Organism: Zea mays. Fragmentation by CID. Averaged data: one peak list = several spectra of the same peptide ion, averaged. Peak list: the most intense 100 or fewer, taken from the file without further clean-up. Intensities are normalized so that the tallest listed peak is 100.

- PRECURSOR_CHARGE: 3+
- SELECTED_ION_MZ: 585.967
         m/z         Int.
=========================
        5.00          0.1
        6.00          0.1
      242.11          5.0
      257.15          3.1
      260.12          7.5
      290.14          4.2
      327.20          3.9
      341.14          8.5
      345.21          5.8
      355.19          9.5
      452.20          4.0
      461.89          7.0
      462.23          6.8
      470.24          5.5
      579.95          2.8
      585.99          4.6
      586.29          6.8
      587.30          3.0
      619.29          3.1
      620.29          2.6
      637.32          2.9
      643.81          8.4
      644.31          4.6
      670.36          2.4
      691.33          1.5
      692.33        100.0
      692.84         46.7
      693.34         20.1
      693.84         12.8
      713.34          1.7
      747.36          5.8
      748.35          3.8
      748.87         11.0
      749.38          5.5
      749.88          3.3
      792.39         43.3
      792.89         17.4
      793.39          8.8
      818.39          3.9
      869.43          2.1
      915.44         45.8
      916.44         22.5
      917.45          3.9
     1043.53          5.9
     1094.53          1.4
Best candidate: TASLPDQKPAGATLDDR (99%)
Mods: none
Chemical formula: C73H122N22O28
Calculated mass: 1754.8799 Da
Order taken from the database: T1-A2, D6-Q7, G11-A12, T13-D15, D16-R17
Peaks accounted for: y2+ +DR 290.14; y5+ +TLD 619.29; y7+ +GA 747.36; y8+ +A 818.39; y9+ +P 915.44; y10+ +K 1043.53; y12++ +DQ 643.81; y13++ +P 692.33; y14++ +L 748.87; y15++ +S 792.39; b3+ +TAS 260.12; b7+ 713.34; b3-H2O+ 242.11; b4-H2O+ 355.19; parent-H2O+++ 579.95; int QK 257.15; int PDQ 341.14; int PDQKPA 637.32; y12++ 13C 644.31; y13++ 13C 692.84; y13++ 13C2 693.34; y13++ 13C3 693.84; y7+ 13C 748.35; y14++ 13C 749.38; y14++ 13C2 749.88; y15++ 13C 792.89; y15++ 13C2 793.39; y9+ 13C 916.44; y9+ 13C2 917.45